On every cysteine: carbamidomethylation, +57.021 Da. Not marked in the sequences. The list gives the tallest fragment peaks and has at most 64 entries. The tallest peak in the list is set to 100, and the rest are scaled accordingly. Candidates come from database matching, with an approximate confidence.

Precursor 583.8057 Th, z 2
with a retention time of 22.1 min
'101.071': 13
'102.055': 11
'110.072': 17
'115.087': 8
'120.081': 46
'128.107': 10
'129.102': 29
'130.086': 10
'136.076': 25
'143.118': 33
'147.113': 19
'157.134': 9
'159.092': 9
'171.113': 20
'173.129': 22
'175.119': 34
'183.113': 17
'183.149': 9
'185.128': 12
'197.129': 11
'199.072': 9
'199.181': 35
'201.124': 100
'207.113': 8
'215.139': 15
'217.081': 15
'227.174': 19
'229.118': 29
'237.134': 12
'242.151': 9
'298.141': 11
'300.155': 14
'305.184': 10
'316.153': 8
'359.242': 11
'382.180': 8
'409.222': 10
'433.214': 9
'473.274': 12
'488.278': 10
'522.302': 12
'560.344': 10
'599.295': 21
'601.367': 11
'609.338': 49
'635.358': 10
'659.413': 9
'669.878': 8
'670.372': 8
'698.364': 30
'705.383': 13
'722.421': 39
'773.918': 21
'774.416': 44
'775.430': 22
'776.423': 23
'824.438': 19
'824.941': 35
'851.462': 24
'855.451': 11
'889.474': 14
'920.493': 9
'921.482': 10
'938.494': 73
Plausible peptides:
1) DLSELSLYAR - very strong, 99%
Mods: none; Molecular formula: C51H83N13O18; Theoretical neutral mass: 1165.5979 Da; Explained intensity: 37%; Organism: Vibrio cholerae; Precursor neutral mass: 1165.597 Da; Order not shown by the fragments: D1-L2, Y8-A9
What each peak is:
201.124,a2+
938.494,y8+
609.338,y5+
722.421,y6+
175.119,y1+
229.118,b2+
136.076,Y immonium
851.462,y7+
705.383,y6-NH3+
522.302,y4+
298.141,b3-H2O+
102.055,E immonium
409.222,y3+
921.482,y8-NH3+
920.493,y8-H2O+
316.153,b3+

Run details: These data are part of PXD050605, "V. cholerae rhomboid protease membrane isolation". The sample material stems from Vibrio cholerae O1 biovar El Tor str. N16961. Digested with trypsin. Instrument used: Orbitrap Fusion Lumos.